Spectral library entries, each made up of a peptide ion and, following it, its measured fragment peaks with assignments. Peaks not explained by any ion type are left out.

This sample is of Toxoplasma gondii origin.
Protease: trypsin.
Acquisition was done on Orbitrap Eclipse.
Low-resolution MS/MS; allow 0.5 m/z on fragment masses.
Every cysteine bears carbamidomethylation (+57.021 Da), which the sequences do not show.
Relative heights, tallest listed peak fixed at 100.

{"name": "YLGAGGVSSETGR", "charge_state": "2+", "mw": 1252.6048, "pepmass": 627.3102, "peakList": [[175.05, 7, "y1"], [249.14, 58, "a2"], [277.19, 15, "b2"], [334.16, 25, "b3"], [549.23, 6, "y5"], [636.34, 34, "y6"], [637.33, 9, "y6 iso1"], [735.43, 12, "y7"], [792.44, 22, "y8 or b9"], [849.51, 47, "y9"], [850.49, 21, "y9 iso1"], [920.55, 13, "y10"], [977.57, 100, "y11"], [978.54, 32, "y11 iso1"], [1090.75, 6, "y12"]]}
P(correct): 0.99

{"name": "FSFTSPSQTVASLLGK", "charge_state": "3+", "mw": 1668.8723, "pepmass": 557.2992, "peakList": [[120.07, 100, "immonium F"], [147.12, 15, "y1"], [204.09, 20, "y2"], [207.16, 35, "a2"], [235.15, 26, "b2"], [317.23, 16, "y3"], [483.30, 18, "b4"], [517.28, 31, "y5"], [551.02, 22, "y11²⁺"], [570.26, 26, "b5"], [588.45, 61, "y6"], [589.41, 30, "y6 iso1"], [687.49, 29, "y7"], [788.56, 32, "y8"], [789.60, 20, "y8 iso1"]]}
P(correct): 0.99

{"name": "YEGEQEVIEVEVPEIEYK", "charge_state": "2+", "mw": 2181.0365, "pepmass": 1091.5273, "peakList": [[265.13, 9, "a2"], [293.20, 17, "b2"], [310.24, 10, "y2"], [350.23, 15, "b3"], [421.31, 10, "y3-H2O"], [439.27, 15, "y3"], [461.22, 10, "b4-H2O"], [479.26, 9, "b4"], [607.36, 11, "b5"], [718.34, 9, "b6-H2O"], [736.44, 11, "b6"], [778.52, 100, "y6"], [779.53, 39, "y6 iso1"], [835.47, 9, "b7"], [877.54, 21, "y7"], [878.59, 10, "y7 iso1"], [920.59, 9, "a8"], [936.70, 8, "y16-H2O²⁺"], [948.53, 9, "b8"], [1105.65, 19, "y9"], [1106.60, 10, "y9 iso1"], [1216.74, 10, "y10-H2O"], [1234.86, 29, "y10"], [1235.79, 20, "y10 iso1"], [1347.88, 25, "y11"], [1348.86, 25, "y11 iso1"]]}
P(correct): 0.99

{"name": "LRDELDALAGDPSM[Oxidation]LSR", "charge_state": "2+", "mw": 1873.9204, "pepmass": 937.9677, "peakList": [[175.18, 12, "y1"], [497.24, 6, "b4-NH3"], [514.37, 7, "b4"], [688.51, 8, "y6-H2O"], [706.40, 59, "y6"], [707.38, 31, "y6 iso1"], [742.49, 44, "b6"], [743.41, 15, "b6 iso1"], [796.50, 6, "b7-NH3"], [813.37, 8, "b7"], [878.54, 7, "y8"], [908.50, 7, "b8-H2O"], [926.59, 9, "b8"], [929.21, 22, "precursor-H2O²⁺"], [997.63, 5, "b9"], [1133.58, 11, "y11"], [1134.66, 7, "y11 iso1"], [1169.72, 100, "b11"], [1170.69, 65, "b11 iso1"]]}
P(correct): 0.99